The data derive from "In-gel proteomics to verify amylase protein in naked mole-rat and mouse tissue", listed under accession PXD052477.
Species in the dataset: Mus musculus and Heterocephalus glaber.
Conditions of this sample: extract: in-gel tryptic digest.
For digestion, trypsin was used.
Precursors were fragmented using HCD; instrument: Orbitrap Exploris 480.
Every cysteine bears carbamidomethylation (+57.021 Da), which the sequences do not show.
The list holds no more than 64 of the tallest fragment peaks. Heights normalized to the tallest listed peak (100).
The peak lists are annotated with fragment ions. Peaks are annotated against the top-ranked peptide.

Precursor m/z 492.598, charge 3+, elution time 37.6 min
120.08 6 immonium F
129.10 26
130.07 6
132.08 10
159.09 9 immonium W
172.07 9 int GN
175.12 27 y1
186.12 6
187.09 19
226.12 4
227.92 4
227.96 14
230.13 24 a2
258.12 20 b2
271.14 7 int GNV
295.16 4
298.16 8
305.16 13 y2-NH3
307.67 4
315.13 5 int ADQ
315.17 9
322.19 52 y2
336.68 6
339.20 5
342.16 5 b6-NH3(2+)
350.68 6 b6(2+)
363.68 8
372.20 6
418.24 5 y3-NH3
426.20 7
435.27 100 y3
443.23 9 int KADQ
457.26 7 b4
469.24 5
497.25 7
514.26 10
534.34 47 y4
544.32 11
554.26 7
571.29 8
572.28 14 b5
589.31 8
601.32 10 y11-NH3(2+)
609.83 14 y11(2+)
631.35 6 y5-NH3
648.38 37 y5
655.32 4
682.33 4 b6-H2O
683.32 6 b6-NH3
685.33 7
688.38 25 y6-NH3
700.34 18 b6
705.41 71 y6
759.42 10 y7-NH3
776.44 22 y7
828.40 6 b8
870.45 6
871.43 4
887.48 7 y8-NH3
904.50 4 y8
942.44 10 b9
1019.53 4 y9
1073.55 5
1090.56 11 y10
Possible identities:
#1 AWKADQAGNVIFR [99%]
Bonds covered: 11 of 12 | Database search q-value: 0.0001 | Neutral mass: 1474.772 Da